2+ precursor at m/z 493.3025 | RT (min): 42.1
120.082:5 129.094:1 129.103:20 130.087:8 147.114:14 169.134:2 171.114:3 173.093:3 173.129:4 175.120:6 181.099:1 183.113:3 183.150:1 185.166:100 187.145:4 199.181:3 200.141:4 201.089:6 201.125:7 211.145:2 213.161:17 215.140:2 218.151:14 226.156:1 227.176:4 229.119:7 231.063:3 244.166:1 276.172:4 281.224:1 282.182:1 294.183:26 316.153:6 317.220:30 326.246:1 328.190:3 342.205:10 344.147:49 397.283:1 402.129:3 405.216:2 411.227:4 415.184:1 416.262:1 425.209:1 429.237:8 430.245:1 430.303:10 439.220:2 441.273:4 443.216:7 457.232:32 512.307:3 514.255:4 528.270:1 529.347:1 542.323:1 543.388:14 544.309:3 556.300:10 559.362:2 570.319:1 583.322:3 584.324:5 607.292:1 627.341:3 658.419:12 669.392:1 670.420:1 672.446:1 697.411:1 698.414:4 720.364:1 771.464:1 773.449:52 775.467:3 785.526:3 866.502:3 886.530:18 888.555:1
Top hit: VLDDLIVAK - firm, 99%
Molecular formula: C45H80N10O14 | Monoisotopic mass: 984.5855 Da | Error: +5.0 ppm | Explained intensity: 75% | Protein: Exocyst complex component 3 (EXOC3, O60645) | Location: 286-294 | Protein's organism: Homo sapiens | Precursor neutral mass: 984.590 Da | Order not fixed by the main ion series: none
Marked peaks:
185.166  a2
773.449  y7
344.147  int. LDD
457.232  int. LDDL
317.220  y3
129.103  y1-H2O
886.530  y8
213.161  b2
543.388  y5
147.114  y1
218.151  y2
658.419  y6
430.303  y4
556.300  b5
342.205  int. DLI
130.087  y1-NH3
443.216  b4
229.119  int. LD
201.125  y2-NH3
200.141  y2-H2O
227.176  int. LI
441.273  int. DLIV
328.190  b3
199.181  int. LI-CO
231.063  int. DD
171.114  int. VA
326.246  int. LIV
669.392  b6
397.283  int. LIVA
425.209  b4-H2O

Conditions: Species sampled: Homo sapiens. Fragmentation was done with HCD.